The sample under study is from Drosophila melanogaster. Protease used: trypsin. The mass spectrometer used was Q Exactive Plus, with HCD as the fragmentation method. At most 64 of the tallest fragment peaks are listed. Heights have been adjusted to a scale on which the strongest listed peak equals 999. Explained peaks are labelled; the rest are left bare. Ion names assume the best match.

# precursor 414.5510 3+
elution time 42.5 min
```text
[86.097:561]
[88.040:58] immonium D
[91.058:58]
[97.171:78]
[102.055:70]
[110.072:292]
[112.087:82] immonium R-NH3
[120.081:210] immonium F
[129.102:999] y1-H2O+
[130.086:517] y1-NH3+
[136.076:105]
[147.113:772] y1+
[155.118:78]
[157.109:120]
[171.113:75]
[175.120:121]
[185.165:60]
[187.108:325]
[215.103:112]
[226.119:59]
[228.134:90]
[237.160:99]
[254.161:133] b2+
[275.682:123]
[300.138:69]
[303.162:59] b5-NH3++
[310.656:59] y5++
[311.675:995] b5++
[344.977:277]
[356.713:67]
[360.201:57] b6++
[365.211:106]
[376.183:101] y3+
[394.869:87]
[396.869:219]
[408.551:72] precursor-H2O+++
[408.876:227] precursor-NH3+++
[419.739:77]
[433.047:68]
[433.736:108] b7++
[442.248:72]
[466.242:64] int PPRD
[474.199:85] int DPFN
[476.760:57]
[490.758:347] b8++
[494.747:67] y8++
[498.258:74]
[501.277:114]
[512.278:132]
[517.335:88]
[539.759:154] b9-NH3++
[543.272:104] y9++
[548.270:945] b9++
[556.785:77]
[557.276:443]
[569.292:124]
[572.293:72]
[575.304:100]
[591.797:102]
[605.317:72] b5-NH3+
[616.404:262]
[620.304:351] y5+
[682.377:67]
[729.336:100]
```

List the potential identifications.
RPPRDPFNDK
Assignment confidence: almost certain, 99%

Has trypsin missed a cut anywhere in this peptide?
Uncut after R4; total 1.

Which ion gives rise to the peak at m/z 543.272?
m/z: 543.272 | Ion: y9++ | Description: the last 9 residues (PPRDPFNDK), charge 2+

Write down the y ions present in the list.
y1, y3, y5, y8 and y9.